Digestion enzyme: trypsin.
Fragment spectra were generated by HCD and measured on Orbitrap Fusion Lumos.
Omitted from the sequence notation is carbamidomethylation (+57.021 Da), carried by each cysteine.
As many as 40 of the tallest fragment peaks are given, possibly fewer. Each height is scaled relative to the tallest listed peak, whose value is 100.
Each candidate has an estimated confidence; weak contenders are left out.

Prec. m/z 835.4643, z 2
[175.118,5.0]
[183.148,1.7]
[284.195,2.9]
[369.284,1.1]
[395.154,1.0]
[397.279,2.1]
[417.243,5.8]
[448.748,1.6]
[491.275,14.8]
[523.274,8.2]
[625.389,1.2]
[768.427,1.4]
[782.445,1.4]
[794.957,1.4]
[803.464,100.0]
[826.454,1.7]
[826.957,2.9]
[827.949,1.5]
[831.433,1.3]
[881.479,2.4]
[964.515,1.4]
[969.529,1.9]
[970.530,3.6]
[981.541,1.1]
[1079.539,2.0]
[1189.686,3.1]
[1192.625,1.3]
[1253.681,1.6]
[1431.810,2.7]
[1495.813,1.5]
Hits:
- IGLLLDM(+15.99)PLRDIER	0.90
Monoisotopic mass: 1668.9233 Da
Observed mass: 1668.914 Da
Order taken from the database: I1-L3, L5-D6, M7-D11, I12-E13
Peak annotations:
[175.118,5.0] [y1]
[183.148,1.7] [none]
[284.195,2.9] [b3]
[369.284,1.1] [a4]
[395.154,1.0] [none]
[397.279,2.1] [b4]
[417.243,5.8] [y3]
[448.748,1.6] [none]
[491.275,14.8] [y8-64^2]
[523.274,8.2] [y8^2]
[625.389,1.2] [b6]
[768.427,1.4] [none]
[782.445,1.4] [none]
[794.957,1.4] [none]
[803.464,100.0] [precursor-64^2]
[826.454,1.7] [precursor-18^2]
[826.957,2.9] [precursor-17^2]
[827.949,1.5] [none]
[831.433,1.3] [none]
[881.479,2.4] [y7-17]
[964.515,1.4] [none]
[969.529,1.9] [none]
[970.530,3.6] [none]
[981.541,1.1] [y8-64]
[1079.539,2.0] [none]
[1189.686,3.1] [b11-64]
[1192.625,1.3] [none]
[1253.681,1.6] [b11]
[1431.810,2.7] [b13-64]
[1495.813,1.5] [b13]